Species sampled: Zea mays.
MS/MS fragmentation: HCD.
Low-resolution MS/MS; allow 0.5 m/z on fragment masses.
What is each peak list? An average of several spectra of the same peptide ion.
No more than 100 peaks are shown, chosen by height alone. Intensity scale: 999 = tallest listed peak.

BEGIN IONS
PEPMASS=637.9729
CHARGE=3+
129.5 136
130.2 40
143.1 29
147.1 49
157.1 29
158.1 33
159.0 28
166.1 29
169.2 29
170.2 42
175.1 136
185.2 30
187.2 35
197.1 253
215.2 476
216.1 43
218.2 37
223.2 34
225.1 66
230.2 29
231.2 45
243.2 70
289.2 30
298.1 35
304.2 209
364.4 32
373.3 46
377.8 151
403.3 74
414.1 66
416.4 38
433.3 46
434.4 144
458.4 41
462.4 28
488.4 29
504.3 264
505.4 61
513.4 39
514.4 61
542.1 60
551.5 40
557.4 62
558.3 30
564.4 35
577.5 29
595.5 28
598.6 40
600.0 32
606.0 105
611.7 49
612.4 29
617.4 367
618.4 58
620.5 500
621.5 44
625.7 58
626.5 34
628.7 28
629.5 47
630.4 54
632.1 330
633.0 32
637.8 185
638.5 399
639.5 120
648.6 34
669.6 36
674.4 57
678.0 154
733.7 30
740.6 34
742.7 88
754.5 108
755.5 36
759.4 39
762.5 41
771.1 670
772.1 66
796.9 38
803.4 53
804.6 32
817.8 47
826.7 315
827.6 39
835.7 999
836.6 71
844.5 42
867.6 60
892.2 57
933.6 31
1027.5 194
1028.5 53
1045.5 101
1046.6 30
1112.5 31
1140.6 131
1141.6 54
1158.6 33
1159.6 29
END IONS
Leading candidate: EIEGEDTRDIHLAEER
Match confidence: secure, 99%
Modifications: none | Calculated mass: 1910.8970 Da | Intensity explained: 59%
Annotated peaks: y1 175.1, y2 304.2, y3 433.3, y4 504.3, y5 617.4, y6 754.5, y6++ 377.8, y7 867.6, y7++ 434.4, y10++ 620.5, y11++ 678.0, y12++ 742.7, y13++ 771.1, y14++ 835.7, b2 243.2, b9 1045.5, b10 1158.6, y14-H2O++ 826.7, b9-H2O 1027.5, b10-H2O 1140.6, a2 215.2, prec-H2O+++ 632.1, y4 iso1 505.4, y5 iso1 618.4, y6 iso1 755.5, b9 iso1 1046.6, b10 iso1 1159.6